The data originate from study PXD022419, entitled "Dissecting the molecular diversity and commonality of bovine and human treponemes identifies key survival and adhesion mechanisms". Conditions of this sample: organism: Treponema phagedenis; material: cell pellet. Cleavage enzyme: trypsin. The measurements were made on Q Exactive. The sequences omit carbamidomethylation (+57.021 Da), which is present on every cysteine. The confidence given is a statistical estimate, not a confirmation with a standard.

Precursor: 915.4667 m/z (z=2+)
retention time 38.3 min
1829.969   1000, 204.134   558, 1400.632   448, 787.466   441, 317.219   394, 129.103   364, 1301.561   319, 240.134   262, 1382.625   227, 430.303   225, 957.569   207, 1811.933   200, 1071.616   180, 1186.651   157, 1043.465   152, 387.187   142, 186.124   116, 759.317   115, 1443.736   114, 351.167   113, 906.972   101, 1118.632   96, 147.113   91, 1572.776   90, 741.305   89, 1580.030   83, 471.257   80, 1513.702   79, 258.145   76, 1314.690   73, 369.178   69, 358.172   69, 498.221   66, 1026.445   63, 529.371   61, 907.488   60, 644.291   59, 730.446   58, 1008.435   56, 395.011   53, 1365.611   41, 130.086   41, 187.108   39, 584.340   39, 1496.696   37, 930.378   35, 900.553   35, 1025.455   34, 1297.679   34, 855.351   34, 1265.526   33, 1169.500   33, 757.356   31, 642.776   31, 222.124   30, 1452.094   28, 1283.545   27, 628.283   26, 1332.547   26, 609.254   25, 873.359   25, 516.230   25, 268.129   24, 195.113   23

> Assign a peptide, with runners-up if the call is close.
EKEEQDNGIGSNVLIGK, confident

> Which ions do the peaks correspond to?
129.103 y1-H2O; 130.086 y1-NH3; 147.113 y1; 186.124 y2-H2O; 187.108 y2-NH3; 204.134 y2; 240.134 b2-H2O; 258.145 b2; 317.219 y3; 358.172 internal GSNV; 369.178 b3-H2O; 387.187 b3; 430.303 y4; 498.221 b4-H2O; 516.230 b4; 529.371 y5; 642.776 b12-NH3^2; 644.291 b5; 730.446 y7; 741.305 b6-H2O; 757.356 b14^2; 759.317 b6; 787.466 y8; 855.351 b7-H2O; 873.359 b7; 900.553 y9; 930.378 b8; 957.569 y10; 1025.455 b9-H2O; 1026.445 b9-NH3; 1043.465 b9; 1071.616 y11; 1169.500 b11-H2O; 1186.651 y12; 1283.545 b12-H2O; 1297.679 y13-NH3; 1301.561 b12; 1314.690 y13; 1382.625 b13-H2O; 1400.632 b13; 1443.736 y14; 1496.696 b14-NH3; 1513.702 b14; 1572.776 y15

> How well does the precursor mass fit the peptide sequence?
Theoretical m/z 915.4656; mass error +1.2 ppm.

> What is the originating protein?
ATP-dependent Clp protease proteolytic subunit (clpP, A0A0B7GZ26, Treponema phagedenis), residues 5 to 21.